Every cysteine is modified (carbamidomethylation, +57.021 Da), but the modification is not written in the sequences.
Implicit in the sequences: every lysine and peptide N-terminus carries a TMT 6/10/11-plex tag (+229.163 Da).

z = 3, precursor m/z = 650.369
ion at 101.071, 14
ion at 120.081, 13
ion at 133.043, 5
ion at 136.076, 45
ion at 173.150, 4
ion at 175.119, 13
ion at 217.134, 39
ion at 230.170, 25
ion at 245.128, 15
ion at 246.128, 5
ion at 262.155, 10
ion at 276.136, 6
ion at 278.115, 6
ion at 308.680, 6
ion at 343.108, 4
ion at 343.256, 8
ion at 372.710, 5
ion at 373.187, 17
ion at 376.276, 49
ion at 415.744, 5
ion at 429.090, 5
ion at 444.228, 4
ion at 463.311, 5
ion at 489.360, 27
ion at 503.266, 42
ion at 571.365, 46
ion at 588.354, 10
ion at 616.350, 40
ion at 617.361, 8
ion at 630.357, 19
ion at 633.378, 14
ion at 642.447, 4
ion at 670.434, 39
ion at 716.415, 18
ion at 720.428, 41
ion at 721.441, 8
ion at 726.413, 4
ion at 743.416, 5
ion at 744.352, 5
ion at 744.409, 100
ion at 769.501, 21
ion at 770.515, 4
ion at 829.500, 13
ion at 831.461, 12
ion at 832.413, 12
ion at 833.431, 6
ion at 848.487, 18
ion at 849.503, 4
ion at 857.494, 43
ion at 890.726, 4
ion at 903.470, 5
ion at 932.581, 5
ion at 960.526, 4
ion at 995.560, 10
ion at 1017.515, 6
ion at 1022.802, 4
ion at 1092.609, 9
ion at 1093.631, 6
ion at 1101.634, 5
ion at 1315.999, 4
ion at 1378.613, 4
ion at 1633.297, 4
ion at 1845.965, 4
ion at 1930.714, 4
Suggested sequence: GSELQLPFQACLK
Confidence in the match: 0.99
Mods: only the fixed ones
Formula: C82[13C]8H147N19[15N]2O24S
Monoisotopic mass: 1948.0858 Da
Explained intensity: 60%
Bonds covered: 9 of 12
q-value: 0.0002
Protein match: Pre-mRNA-processing-splicing factor 8 (Prpf8, G3V6H2)
Organism: Rattus norvegicus
Precursor neutral mass: 1948.085 Da
Annotation: {"101.071": "immonium Q", "120.081": "immonium F", "133.043": "immonium C(cam)", "217.134": "PF-CO internal", "230.170": "whole tag", "245.128": "PF internal", "276.136": "FQ internal", "373.187": "PFQ internal", "376.276": "y1", "444.228": "PFQA internal", "489.360": "y2", "503.266": "b3", "588.354": "a4", "616.350": "b4", "716.415": "a5", "720.428": "y4", "744.409": "b5", "829.500": "a6", "831.461": "y5-NH3", "848.487": "y5", "857.494": "b6", "995.560": "y6", "1092.609": "y7"}

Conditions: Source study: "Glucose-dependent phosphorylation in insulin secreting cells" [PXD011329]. Organism(s): Rattus norvegicus. Conditions of this sample: strain: INS-1E; material: cell lysate; medium: Krebs-Ringer bicarbonate HEPES buffer; multiplexed conditions: high glucose 16.7 mM and low glucose 2.5 mM at 5, 30 and 60 min. Digested with trypsin. Spectra from LTQ Orbitrap Elite.